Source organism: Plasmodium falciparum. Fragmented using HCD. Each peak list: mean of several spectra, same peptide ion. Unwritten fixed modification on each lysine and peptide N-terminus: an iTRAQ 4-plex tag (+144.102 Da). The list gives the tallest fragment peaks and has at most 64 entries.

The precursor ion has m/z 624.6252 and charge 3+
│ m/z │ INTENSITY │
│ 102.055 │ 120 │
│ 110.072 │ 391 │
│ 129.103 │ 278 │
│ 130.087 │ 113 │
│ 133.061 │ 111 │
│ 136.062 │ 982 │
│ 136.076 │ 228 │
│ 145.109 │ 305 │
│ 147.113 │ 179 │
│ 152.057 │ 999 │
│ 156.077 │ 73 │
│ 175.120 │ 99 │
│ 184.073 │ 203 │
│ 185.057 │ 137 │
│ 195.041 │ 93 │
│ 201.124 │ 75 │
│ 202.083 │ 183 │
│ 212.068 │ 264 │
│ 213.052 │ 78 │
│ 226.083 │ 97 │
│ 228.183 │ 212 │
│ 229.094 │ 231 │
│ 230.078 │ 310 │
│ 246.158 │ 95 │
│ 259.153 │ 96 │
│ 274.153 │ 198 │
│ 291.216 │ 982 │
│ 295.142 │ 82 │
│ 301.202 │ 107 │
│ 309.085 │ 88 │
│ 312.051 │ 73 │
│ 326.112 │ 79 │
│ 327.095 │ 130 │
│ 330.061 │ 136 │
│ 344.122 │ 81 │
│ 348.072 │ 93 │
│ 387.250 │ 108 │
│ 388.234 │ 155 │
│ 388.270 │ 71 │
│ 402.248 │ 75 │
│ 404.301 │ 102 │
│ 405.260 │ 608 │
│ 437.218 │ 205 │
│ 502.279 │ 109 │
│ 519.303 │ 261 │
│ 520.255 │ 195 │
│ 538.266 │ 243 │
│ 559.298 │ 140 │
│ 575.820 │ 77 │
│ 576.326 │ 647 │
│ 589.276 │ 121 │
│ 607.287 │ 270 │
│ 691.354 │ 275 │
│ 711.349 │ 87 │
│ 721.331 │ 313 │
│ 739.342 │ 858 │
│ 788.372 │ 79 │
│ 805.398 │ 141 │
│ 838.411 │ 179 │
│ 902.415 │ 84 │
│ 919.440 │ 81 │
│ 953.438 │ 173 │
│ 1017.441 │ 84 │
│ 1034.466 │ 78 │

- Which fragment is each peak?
  291.22 is y1 +K, 405.26 is y2 +N, 519.30 is y3 +N, 576.33 is y4 +G, 691.35 is y5 +D, 805.40 is y6 +N, 919.44 is y7 +N, 1034.47 is y8 +D, 274.15 is b1 +E, 437.22 is b2 +Y, 538.27 is b3 +T, 739.34 is b5 +SN, 838.41 is b6 +V, 953.44 is b7 +D, 387.25 is y2-H2O, 388.23 is y2-NH3, 502.28 is y3-NH3, 559.30 is y4-NH3, 788.37 is y6-NH3, 902.42 is y7-NH3, 1017.44 is y8-NH3, 520.26 is b3-H2O, 607.29 is b4-H2O, 721.33 is b5-H2O, 246.16 is a1, 711.35 is a5, 184.07 is internal-SN-H2O, 202.08 is internal-SN, 229.09 is internal-NN, 230.08 is internal-DN, 344.12 is internal-DNN, 102.06 is immonium E, 136.08 is immonium Y, 145.11 is whole tag

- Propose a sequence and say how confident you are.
  #1 EYTSNVDNNDGNNK (confidence 99%)

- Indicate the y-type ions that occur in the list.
  y1, y2, y3, y4, y5, y6, y7 and y8.

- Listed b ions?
  b1, b2, b3, b5, b6 and b7.